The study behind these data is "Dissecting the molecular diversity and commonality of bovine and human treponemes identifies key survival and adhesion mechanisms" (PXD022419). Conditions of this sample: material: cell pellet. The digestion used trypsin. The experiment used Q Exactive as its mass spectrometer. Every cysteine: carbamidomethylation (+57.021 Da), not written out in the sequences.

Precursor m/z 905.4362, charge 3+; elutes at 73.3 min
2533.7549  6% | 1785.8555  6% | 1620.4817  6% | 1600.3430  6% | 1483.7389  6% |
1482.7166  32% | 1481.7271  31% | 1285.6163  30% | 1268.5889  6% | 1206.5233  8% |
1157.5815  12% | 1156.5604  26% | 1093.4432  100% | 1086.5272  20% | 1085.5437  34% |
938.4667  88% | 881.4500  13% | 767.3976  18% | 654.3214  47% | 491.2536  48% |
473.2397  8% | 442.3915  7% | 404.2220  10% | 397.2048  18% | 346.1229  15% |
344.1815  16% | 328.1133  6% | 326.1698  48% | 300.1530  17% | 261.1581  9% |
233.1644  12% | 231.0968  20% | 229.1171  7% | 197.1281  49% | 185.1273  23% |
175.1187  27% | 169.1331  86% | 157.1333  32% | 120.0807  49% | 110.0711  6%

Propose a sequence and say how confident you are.
AIDETMATETGIPVEAFGNLYSTQR (prob. 0.99)

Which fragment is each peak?
y(1) 175.1187
y(3) 404.2220
y(4) 491.2536
y(5) 654.3214
y(6) 767.3976
y(7) 881.4500
y(8) 938.4667
y(9) 1085.5437
y(10) 1156.5604
y(11) 1285.6163
y(13) 1481.7271
b(2) 185.1273
b(3) 300.1530
y(4)-H2O 473.2397
y(11)-NH3 1268.5889
a(2) 157.1333
int. PV-CO 169.1331
int. PV 197.1281
int. ID 229.1171
int. ET 231.0968
int. PVE 326.1698
int. DET-H2O 328.1133
int. DET 346.1229
int. PVEA 397.2048
immonium F 120.0807